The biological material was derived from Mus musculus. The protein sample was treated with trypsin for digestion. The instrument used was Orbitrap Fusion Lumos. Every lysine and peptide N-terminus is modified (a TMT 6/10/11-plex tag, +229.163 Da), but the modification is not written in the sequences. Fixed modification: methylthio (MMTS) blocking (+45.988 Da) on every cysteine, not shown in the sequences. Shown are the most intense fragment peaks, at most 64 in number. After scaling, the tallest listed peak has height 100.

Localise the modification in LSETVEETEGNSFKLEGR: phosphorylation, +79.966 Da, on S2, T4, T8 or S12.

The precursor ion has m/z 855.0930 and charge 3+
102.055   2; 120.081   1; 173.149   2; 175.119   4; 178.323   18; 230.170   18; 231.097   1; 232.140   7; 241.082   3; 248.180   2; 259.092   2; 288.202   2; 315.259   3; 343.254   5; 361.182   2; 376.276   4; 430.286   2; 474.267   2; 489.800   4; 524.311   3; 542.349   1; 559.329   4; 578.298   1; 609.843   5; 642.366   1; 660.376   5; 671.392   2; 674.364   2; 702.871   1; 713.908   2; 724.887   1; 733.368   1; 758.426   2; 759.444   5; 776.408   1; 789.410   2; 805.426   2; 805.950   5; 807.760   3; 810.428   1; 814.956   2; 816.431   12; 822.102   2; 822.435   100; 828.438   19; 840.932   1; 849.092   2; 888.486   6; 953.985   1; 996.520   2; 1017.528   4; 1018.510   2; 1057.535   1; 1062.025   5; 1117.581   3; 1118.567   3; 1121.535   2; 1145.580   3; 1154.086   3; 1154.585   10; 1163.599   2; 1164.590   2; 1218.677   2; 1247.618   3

A fit to b8 at 1118.567, y7 at 1145.580 and b9 at 1247.618 is obtained with S12 and not with T8. Placement on S12 fits b4 at 660.376, b5 at 759.444 and b6 at 888.486; placement on T4 does not. On the basis of b4 at 660.376, b5 at 759.444 and b6 at 888.486, the site that fits is S12, not S2. Modification site S12, peptide LSETVEETEGNS(+79.97)FKLEGR.

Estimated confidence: 99%
Explained peaks: 175.119 -> y1; 232.140 -> y2; 361.182 -> y3; 474.267 -> y4; 489.800 -> y6²⁺; 1145.580 -> y7; 343.254 -> b1; 430.286 -> b2; 559.329 -> b3; 660.376 -> b4; 759.444 -> b5; 888.486 -> b6; 1017.528 -> b7; 1118.567 -> b8; 1247.618 -> b9; 524.311 -> y7-H3PO4²⁺; 1218.677 -> y9-H3PO4; 609.843 -> y9-H3PO4²⁺; 674.364 -> y10-H3PO4²⁺; 724.887 -> y11-H3PO4²⁺; 789.410 -> y12-H3PO4²⁺; 953.985 -> y15-H3PO4²⁺; 1018.510 -> y16-H3PO4²⁺; 1062.025 -> y17-H3PO4²⁺; 642.366 -> b4-H2O; 996.520 -> b14-H3PO4²⁺; 1117.581 -> b16-H3PO4²⁺; 315.259 -> a1; 822.435 -> precursor-H3PO4³⁺; 849.092 -> precursor-H2O³⁺; 231.097 -> int ET; 241.082 -> int EE-H2O; 259.092 -> int EE; 102.055 -> immonium E; 120.081 -> immonium F; 230.170 -> whole tag